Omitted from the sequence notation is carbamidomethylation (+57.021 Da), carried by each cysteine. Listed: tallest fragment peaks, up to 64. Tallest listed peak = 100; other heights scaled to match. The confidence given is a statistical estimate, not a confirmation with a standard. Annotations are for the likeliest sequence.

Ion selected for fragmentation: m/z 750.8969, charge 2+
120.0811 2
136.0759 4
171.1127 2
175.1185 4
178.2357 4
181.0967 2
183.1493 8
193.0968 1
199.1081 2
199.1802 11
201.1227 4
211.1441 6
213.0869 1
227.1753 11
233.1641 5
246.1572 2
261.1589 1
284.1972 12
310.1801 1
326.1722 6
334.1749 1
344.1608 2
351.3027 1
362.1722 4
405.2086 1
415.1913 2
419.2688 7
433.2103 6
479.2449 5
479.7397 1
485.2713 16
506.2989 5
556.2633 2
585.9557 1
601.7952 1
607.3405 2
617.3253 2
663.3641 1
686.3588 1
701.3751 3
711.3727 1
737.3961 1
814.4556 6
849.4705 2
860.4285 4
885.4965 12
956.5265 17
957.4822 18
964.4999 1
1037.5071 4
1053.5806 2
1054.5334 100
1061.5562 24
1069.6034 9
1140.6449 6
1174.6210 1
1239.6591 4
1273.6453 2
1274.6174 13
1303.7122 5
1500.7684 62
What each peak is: y1 175.1185, y2 246.1572, y5 617.3253, y7 860.4285, y8 957.4822, y8++ 479.2449, y9 1054.5334, y11 1274.6174, b2 227.1753, b3 284.1972, y9-NH3 1037.5071, a2 199.1802, internal-LG 171.1127, internal-LGY 334.1749, immonium Y 136.0759
Match: LLGYPPGWLEEAR [99%]
Chemical formula: C71H105N17O19
Calculated monoisotopic mass: 1499.7773 Da
Intensity explained: 43%
Cleavages seen: 8 of 12
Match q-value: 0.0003
Order not fixed by the main ion series: G7-W8, L9-E11

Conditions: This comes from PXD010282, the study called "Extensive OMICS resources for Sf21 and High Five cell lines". The study's record names Spodoptera frugiperda and Trichoplusia ni. Experimental condition: strain: High Five; material: cells; extract: tryptic peptides, high pH reversed-phase prefractionated; method: MaxQuant Andromeda peak list, HCD FTMS. Proteolytic enzyme: trypsin. Peaks come from MaxQuant's processed lists, in which most multiply charged fragments are given as 1+.